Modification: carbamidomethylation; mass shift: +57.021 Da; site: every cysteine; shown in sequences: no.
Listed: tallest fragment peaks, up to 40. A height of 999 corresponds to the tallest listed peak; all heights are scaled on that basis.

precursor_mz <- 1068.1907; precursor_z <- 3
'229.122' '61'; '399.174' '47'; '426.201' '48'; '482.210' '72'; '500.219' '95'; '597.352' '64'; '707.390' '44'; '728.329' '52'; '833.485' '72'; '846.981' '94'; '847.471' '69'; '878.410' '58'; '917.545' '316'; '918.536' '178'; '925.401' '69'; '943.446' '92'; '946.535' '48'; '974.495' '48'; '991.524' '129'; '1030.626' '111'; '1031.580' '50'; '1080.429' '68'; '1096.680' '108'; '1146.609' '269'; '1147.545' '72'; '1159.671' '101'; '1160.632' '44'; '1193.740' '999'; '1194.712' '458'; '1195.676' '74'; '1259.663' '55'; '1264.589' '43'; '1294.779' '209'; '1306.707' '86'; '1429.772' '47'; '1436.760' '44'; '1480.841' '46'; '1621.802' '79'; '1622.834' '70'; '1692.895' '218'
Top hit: SEEKDECAMISTSIGEEFELPISSATTIK
Assignment confidence: 60%
Other contenders: another sequence or form 40%
Marked peaks:
'229.122' '61' (?); '399.174' '47' (?); '426.201' '48' (?); '482.210' '72' (?); '500.219' '95' (?); '597.352' '64' (?); '707.390' '44' (y7); '728.329' '52' (?); '833.485' '72' (?); '846.981' '94' (?); '847.471' '69' (?); '878.410' '58' (?); '917.545' '316' (y9); '918.536' '178' (?); '925.401' '69' (?); '943.446' '92' (?); '946.535' '48' (?); '974.495' '48' (?); '991.524' '129' (?); '1030.626' '111' (y10); '1031.580' '50' (?); '1080.429' '68' (?); '1096.680' '108' (?); '1146.609' '269' (?); '1147.545' '72' (?); '1159.671' '101' (y11); '1160.632' '44' (?); '1193.740' '999' (?); '1194.712' '458' (?); '1195.676' '74' (?); '1259.663' '55' (?); '1264.589' '43' (?); '1294.779' '209' (?); '1306.707' '86' (y12); '1429.772' '47' (?); '1436.760' '44' (?); '1480.841' '46' (?); '1621.802' '79' (y15); '1622.834' '70' (?); '1692.895' '218' (?)

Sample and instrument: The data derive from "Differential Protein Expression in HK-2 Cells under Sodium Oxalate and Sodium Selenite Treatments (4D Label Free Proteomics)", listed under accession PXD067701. The sample was taken from Homo sapiens. Sample conditions: strain: HK-2; material: cells. Digested with trypsin. Recorded with HCD fragmentation (instrument: Q Exactive).